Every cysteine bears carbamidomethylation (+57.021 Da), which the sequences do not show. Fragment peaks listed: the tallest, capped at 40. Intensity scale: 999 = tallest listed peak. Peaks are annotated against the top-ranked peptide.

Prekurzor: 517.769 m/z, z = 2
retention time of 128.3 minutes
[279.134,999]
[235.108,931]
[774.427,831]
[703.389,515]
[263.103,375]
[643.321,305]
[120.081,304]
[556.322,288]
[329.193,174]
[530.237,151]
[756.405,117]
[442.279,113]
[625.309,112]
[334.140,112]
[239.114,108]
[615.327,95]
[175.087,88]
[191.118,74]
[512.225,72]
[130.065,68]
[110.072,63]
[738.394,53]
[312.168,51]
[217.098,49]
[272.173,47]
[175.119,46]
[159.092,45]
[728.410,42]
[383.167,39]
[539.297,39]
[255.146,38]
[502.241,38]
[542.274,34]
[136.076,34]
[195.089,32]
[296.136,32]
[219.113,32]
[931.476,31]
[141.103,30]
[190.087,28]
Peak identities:
279.134,y2
239.114,b2
296.136,b3
383.167,b4
530.237,b5
643.321,b6
756.405,b7
512.225,b5-H2O
625.309,b6-H2O
738.394,b7-H2O
502.241,a5
615.327,a6
728.410,a7
110.072,imm(H)
120.081,imm(F)
136.076,imm(Y)
Best match: THGSFIIPY (very strong)
Modifications: none
Elemental formula: C50H71N11O13
Share of listed intensity explained: 39%
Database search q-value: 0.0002
From protein: Nuclear prelamin A recognition factor-like protein (NARFL, A0A8V0Z7C1)
Position in protein: 200-208
Neutral mass: 1033.523 Da

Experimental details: Experimental condition: organism: Gallus gallus; fraction: high-pH fraction 7. Digestion: trypsin. Note that the data were acquired on Q Exactive with HCD fragmentation.